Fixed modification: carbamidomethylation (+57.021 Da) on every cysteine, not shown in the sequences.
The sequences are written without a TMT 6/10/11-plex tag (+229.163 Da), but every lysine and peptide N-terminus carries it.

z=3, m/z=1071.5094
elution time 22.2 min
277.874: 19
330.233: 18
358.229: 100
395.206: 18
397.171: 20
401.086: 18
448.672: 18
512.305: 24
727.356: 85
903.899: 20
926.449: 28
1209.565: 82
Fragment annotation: 330.233 -> a2, 358.229 -> b2, 397.171 -> internal PP[Oxidation]GE, 512.305 -> b4, 727.356 -> y7, 926.449 -> y10, 1209.565 -> y13
Sequence: GAPGPP[Oxidation]GPSGPQGFTGPP[Oxidation]GEPGEAGAPGPM[Oxidation]GPR
Match probability: 20%
Alternatives: GAPGP[Oxidation]P[Oxidation]GPSGPQGFTGPPGEPGEAGAP[Oxidation]GPMGPR (10%)
Precursor neutral mass: 3211.506 Da

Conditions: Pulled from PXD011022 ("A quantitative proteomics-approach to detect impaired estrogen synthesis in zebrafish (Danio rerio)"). The sample derives from Danio rerio. Tissue homogenized in urea/thiourea/CHAPS/TEAB; TCEP reduction, iodoacetamide alkylation, overnight trypsin digestion; TMT-6plex labelling and pooling; nanoLC gradient 5–95% acetonitrile, data-dependent acquisition on Q Exactive. Sample conditions: material: testis; time: 21 days exposure. Protease: trypsin. These spectra were measured on Q Exactive.